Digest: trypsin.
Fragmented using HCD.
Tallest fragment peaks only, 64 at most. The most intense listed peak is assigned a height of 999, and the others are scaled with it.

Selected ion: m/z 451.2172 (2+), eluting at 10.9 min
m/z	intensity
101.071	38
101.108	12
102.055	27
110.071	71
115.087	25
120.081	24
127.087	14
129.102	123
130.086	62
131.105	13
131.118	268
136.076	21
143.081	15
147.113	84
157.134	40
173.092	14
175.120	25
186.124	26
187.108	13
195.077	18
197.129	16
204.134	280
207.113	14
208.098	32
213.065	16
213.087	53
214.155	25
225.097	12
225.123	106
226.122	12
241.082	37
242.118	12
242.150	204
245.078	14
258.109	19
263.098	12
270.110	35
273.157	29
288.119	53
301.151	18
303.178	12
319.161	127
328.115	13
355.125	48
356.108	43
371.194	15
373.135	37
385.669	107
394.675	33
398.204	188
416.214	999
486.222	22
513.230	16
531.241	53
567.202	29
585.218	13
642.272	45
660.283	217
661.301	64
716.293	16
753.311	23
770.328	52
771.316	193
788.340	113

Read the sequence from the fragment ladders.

Neutral precursor mass: 900.420 Da, from m/z 451.2172 at charge 2+.

y series (read from the C-terminus; start 19.018, water plus a proton):
y1 147.113: +128.095 = K
y2 204.134: +57.021 = G
y3 319.161: +115.027 = possibly D
y4 416.214: +97.053 = P
y5 531.241: +115.027 = D
y6 660.283: +129.042 = E
y7 788.340: +128.057 = Q
Gap from the last y ion to MH+: 113.09 = L/I

The b ions, taken from the N-terminus, build up from a proton (1.007):
b2 242.150: +241.143 = a gap (could be L/I + Q, in either order)
b3 371.194: +129.044 = E
b4 486.222: +115.028 = D

These steps get as far as LQEDP<gap 115.027>GK, leaving the gaps open. Leu and Ile weigh the same, so both are written L.

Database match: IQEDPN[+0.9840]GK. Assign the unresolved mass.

The gap of 115.027 is N[+0.9840], calculated 115.027.
The whole peptide comes to 900.419 Da, against 900.420 measured.

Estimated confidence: very strong
Labelled peaks: imm(Q) (101.071) | imm(K) (101.108) | imm(E) (102.055) | y(1)-H2O (129.102) | y(1)-NH3 (130.086) | y(1) (147.113) | y(2)-H2O (186.124) | y(2)-NH3 (187.108) | y(2) (204.134) | internal-DP (213.087) | a(2) (214.155) | b(2)-NH3 (225.123) | b(2) (242.150) | internal-ED (245.078) | internal-QE (258.109) | internal-PN[+0.9840]G (270.110) | y(3)-H2O (301.151) | y(3) (319.161) | internal-DPN[+0.9840] (328.115) | internal-QED-H2O (355.125) | b(3) (371.194) | internal-QED (373.135) | y(7)-H2O(2+) (385.669) | y(7)(2+) (394.675) | y(4)-H2O (398.204) | y(4) (416.214) | b(4) (486.222) | y(5)-H2O (513.230) | y(5) (531.241) | y(6)-H2O (642.272) | y(6) (660.283) | y(7)-H2O (770.328) | y(7)-NH3 (771.316) | y(7) (788.340)